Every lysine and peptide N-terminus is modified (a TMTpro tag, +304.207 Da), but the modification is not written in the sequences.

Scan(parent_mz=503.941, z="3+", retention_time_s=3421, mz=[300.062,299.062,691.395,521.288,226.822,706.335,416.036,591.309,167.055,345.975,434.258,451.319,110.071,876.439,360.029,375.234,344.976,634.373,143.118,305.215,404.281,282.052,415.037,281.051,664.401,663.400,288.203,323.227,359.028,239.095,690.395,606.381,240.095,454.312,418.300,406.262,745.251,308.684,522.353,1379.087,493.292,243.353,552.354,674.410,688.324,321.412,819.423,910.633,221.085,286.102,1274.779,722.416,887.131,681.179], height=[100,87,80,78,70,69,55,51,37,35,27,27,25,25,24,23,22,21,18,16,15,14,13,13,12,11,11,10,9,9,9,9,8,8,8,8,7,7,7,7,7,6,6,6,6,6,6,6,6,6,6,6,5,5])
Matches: {"ESLGLDSESIR": "99%"}
Mods: only the fixed ones; Elemental formula: C57[13C]7H109N15[15N]2O24; Theoretical neutral mass: 1508.8007 Da; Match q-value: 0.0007; Measured neutral mass: 1508.801 Da; Order not fixed by the main ion series: S7-E8, I10-R11
Identified fragments: 288.203: y2+; 375.234: y3+; 591.309: y5+; 706.335: y6+; 819.423: y7+; 876.439: y8+; 434.258: b1+; 521.288: b2+; 634.373: b3+; 691.395: b4+; 688.324: y6-H2O+; 406.262: a1+; 493.292: a2+; 606.381: a3+; 663.400: a4+; 305.215: cleaved tag

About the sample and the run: Proteins were proteolysed with trypsin. Instrument for these spectra: Orbitrap Fusion Lumos.